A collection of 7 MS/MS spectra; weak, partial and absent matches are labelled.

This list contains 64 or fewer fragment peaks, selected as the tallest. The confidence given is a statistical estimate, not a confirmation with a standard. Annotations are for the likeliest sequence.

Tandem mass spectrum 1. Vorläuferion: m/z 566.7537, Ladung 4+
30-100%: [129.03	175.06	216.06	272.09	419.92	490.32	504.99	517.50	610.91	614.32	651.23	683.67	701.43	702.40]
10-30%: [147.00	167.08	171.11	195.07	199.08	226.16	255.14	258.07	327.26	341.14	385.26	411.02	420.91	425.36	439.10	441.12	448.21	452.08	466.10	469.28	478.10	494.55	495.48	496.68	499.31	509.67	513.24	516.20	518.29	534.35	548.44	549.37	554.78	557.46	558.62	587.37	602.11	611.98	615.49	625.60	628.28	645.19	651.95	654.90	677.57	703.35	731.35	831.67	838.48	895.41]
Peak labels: 175.06 y1, 272.09 y2, 385.26 y3, 513.24 y4, 614.32 y5, 701.43 y6, 838.48 y7, 419.92 y7++, 895.41 y8, 448.21 y8++, 504.99 y9++, 610.91 y11++, 683.67 y18+++, 216.06 b2, 255.14 y2-NH3, 199.08 b2-NH3, 452.08 b4-H2O, 615.49 y5 M+1, 702.40 y6 M+1
ID: TNSS[Phospho]DSERSPDLGHSTQIPR
Match probability: 35%
Other contenders: TNSSDSERS[Phospho]PDLGHSTQIPR (prob. 30%); TNS[Phospho]SDSERSPDLGHSTQIPR (prob. 30%); TNSSDS[Phospho]ERSPDLGHSTQIPR (prob. 5%)
The fragments leave the site open.

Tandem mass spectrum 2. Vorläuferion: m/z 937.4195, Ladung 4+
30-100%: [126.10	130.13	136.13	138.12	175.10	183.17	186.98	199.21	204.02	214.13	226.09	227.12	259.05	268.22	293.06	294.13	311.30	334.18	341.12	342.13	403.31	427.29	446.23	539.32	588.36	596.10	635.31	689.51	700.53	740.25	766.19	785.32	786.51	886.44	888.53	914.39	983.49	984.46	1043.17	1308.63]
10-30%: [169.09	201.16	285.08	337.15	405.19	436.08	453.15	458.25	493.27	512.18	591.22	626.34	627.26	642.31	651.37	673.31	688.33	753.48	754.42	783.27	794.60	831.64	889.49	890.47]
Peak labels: none
ID: not identified

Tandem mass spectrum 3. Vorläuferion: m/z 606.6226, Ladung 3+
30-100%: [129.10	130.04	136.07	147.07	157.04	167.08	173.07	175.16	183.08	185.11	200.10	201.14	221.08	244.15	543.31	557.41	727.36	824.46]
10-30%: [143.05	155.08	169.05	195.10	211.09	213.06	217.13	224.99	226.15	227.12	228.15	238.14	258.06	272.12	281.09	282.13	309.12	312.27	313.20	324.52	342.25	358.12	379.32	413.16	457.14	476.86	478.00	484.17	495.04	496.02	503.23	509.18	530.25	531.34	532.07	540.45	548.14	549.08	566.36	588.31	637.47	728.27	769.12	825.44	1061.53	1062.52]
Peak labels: 147.07 y1, 244.15 y2, 543.31 y5, 727.36 y7, 824.46 y8, 185.11 b2, 272.12 b3, 129.10 y1-H2O, 358.12 y3-NH3, 1061.53 y11-H3PO4, 531.34 y11-H3PO4++, 167.08 b2-H2O, 157.04 a2, 825.44 y8 M+1
ID: ALSSGGSVAS[Phospho]PPPSPAMPK
Match probability: 70%
Other contenders: ALS[Phospho]SGGSVASPPPSPAMPK (prob. 15%); ALSS[Phospho]GGSVASPPPSPAMPK (prob. 5%); ALSSGGS[Phospho]VASPPPSPAMPK (prob. 5%)
The fragments leave the site open.

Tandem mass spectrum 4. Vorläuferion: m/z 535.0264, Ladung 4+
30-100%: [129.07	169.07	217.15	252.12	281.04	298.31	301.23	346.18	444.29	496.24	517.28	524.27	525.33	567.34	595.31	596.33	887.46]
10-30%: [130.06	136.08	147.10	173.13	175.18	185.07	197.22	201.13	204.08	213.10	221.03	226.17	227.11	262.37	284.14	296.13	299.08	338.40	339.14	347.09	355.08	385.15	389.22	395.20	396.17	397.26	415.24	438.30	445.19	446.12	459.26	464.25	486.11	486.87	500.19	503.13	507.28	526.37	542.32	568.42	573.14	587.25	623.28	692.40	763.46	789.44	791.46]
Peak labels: 147.10 y1, 204.08 y2, 301.23 y3, 526.37 y5, 887.46 y8, 444.29 y8++, 524.27 b5, 791.46 b8, 129.07 y1-H2O, 284.14 y3-NH3, 789.44 y8-H3PO4, 507.28 b5-NH3, 763.46 a8, 298.31 b6++ or y6-H3PO4++, 396.17 b4 or b8++, 595.31 b6 or y6-H3PO4, 692.40 b7 or y7-H3PO4
ID: ARPAQAPVSEELPPS[Phospho]PKPGK via the M+1 peak
Match probability: 99%
Other contenders: nothing close
Molecular formula: C91H151N26O31P; Backbone bonds with an ion: 7 of 19; Residues whose order the peaks leave open: A1-Q5, A6-V8, S9-L12, P13-S15, P16-K17

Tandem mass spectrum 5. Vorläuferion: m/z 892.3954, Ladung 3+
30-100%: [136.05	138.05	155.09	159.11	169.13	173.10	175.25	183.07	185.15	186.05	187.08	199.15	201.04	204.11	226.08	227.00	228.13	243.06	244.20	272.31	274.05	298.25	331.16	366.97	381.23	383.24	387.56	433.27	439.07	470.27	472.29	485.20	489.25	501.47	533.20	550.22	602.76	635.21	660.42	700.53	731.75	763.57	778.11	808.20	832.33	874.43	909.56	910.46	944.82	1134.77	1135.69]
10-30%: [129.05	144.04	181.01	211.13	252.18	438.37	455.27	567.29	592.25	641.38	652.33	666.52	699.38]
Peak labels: none
ID: unidentified

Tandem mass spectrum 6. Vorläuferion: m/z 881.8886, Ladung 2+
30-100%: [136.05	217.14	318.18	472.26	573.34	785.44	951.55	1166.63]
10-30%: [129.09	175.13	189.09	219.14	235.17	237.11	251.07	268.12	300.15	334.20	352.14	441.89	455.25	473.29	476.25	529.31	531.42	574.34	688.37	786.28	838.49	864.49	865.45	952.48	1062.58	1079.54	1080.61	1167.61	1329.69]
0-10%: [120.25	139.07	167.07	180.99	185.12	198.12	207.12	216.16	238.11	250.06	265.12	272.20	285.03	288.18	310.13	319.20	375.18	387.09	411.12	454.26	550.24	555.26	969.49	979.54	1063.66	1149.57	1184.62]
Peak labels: 175.13 y1, 288.18 y2, 375.18 y3, 472.26 y4, 573.34 y5, 688.37 y6, 785.44 y7, 441.89 y8++, 235.17 b2, 454.26 y4-H2O, 455.25 y4-NH3, 864.49 y8-H2O, 951.55 y9-H3PO4, 476.25 y9-H3PO4++, 1079.54 y10-H3PO4, 1166.63 y11-H3PO4, 1329.69 y12-H3PO4, 217.14 b2-H2O, 318.18 b3-H2O, 207.12 a2, 136.05 imm(Y), 473.29 y4 M+1, 574.34 y5 M+1, 786.28 y7 M+1, 952.48 y9-H3PO4 M+1, 1080.61 y10-H3PO4 M+1, 1167.61 y11-H3PO4 M+1
ID: FSTYSQS[Phospho]PPDTPSLR
Match probability: 70%
Other contenders: FSTYS[Phospho]QSPPDTPSLR (prob. 10%); FST[Phospho]YSQSPPDTPSLR (prob. 10%)
The fragments leave the site open.

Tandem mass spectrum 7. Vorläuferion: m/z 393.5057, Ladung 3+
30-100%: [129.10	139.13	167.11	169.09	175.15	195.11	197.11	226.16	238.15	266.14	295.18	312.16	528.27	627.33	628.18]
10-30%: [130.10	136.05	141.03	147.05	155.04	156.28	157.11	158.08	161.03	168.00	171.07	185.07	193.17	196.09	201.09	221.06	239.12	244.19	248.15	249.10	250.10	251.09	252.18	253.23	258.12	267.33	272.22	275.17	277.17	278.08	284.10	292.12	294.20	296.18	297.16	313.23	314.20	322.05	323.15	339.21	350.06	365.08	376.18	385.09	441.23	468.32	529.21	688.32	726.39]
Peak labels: 175.15 y1, 312.16 y2, 441.23 y3, 528.27 y4, 627.33 y5, 726.39 y6, 294.20 y2-H2O, 171.07 b2-H2O, 258.12 b3-H3PO4, 529.21 y4 M+1, 628.18 y5 M+1
ID: GMS[Phospho]PVVSEHR
Match probability: 99%
Other contenders: nothing close
Molecular formula: C45H76N15O18PS; Backbone bonds with an ion: 6 of 9; Residues whose order the peaks leave open: G1-P4

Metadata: The sample was taken from Mus musculus. Run on Orbitrap Fusion Lumos. Fragment masses are of low resolution, good to about 0.5 m/z.